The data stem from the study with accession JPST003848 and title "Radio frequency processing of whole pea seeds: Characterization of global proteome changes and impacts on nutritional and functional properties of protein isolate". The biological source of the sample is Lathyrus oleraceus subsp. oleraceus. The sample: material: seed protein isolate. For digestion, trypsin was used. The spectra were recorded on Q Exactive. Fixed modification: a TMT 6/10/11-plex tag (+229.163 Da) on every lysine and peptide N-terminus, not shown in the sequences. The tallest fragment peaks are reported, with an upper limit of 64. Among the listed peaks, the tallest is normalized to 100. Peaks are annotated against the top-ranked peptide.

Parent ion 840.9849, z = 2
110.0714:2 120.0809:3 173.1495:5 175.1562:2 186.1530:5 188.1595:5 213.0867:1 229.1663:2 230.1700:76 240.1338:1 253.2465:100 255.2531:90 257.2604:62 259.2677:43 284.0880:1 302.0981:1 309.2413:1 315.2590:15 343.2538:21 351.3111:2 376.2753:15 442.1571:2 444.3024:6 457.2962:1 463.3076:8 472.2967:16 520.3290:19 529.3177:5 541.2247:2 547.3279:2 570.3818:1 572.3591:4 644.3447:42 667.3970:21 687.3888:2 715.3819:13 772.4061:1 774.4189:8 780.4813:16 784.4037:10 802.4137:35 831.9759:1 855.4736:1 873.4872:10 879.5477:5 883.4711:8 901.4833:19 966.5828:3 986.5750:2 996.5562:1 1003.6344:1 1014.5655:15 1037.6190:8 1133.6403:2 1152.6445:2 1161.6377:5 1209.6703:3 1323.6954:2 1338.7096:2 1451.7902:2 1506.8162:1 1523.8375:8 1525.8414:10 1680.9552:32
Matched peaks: 376.2753 = y(1) +K | 463.3076 = y(2) +S | 520.3290 = y(3) +G | 667.3970 = y(4) +F | 780.4813 = y(5) +L | 879.5477 = y(6) +V | 966.5828 = y(7) +S | 1037.6190 = y(8) +A | 1152.6445 = y(9) +D | 1209.6703 = y(10) +G | 1338.7096 = y(11) +E | 343.2538 = b(1) +L | 472.2967 = b(2) +E | 529.3177 = b(3) +G | 644.3447 = b(4) +D | 715.3819 = b(5) +A | 802.4137 = b(6) +S | 901.4833 = b(7) +V | 1014.5655 = b(8) +L | 1161.6377 = b(9) +F | 784.4037 = b(6)-H2O | 883.4711 = b(7)-H2O | 996.5562 = b(8)-H2O | 315.2590 = a(1) | 444.3024 = a(2) | 687.3888 = a(5) | 774.4189 = a(6) | 873.4872 = a(7) | 986.5750 = a(8) | 1133.6403 = a(9) | 831.9759 = parent-H2O++ | 1680.9552 = parent | 284.0880 = int. EGD-H2O | 302.0981 = int. EGD | 120.0809 = Imm-F | 230.1700 = intact tag
Top hit: LEGDASVLFGSK
Est. probability: 99%
Monoisotopic mass: 1679.9500 Da; Precursor mass error: +3.1 ppm; Intensity explained: 56%; Measured neutral mass: 1679.955 Da